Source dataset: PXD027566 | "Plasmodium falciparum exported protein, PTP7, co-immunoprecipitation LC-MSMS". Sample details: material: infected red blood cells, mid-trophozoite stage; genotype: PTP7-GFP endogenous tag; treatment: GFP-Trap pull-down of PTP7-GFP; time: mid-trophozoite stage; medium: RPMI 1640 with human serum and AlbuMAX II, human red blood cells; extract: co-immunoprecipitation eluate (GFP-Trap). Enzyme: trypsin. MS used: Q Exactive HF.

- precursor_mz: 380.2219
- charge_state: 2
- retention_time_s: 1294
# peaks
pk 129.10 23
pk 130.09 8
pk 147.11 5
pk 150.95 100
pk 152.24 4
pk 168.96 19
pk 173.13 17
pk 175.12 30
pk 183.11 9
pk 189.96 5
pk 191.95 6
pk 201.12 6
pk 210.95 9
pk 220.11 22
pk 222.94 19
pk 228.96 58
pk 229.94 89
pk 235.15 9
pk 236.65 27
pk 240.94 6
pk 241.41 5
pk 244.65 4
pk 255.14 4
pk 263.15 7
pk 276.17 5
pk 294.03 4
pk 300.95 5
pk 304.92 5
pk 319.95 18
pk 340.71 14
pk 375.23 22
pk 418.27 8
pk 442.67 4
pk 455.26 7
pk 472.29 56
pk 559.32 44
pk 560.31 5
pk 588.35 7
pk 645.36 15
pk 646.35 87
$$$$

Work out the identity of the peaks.
y1 +R = 175.12 | y2 +T = 276.17 | y3 +V = 375.23 | y4 +P = 472.29 | y4^2 = 236.65 | y5 +S = 559.32 | y6 +S = 646.35 | b2 +IS = 201.12 | y4-NH3 = 455.26 | b2-H2O = 183.11 | a2 = 173.13

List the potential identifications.
ISSPVTR
Match probability: 0.99
Not ruled out: n/a

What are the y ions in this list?
y1, y2, y3, y4, y5 and y6.

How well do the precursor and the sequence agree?
theoretical_mz=380.2216; error=+0.8 ppm.